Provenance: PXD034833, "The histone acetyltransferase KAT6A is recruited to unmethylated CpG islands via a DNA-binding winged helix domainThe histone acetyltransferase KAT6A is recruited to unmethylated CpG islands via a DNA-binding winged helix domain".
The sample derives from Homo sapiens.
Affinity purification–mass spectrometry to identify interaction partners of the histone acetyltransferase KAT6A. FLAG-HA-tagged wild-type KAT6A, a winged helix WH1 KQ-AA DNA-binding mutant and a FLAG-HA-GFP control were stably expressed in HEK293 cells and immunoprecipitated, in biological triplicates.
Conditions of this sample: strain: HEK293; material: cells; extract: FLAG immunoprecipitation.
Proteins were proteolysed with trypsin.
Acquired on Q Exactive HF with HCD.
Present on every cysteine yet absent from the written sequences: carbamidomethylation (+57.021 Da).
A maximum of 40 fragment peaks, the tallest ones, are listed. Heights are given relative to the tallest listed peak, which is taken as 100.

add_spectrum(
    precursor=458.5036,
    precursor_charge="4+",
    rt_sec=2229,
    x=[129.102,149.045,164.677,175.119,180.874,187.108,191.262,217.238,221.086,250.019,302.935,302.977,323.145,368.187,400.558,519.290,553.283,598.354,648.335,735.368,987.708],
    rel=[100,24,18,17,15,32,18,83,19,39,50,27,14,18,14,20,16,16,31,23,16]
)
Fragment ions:
129.102 → y1-H2O
368.187 → y6++
519.290 → y4
553.283 → y9++
598.354 → b6
648.335 → y5
735.368 → y6
Match: AKDVAIKQIESESERK (confidence 90%)
Elemental formula: C77H135N23O28
Calculated monoisotopic mass: 1829.9847 Da
Error: +0.3 ppm
Cleavages seen: 5 of 15
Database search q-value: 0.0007
Source protein: Mitogen-activated protein kinase kinase kinase 7 (MAP3K7, O43318)
Protein's organism: Homo sapiens
Order not shown by the fragments: A1-I6, Q8-E10, S13-K16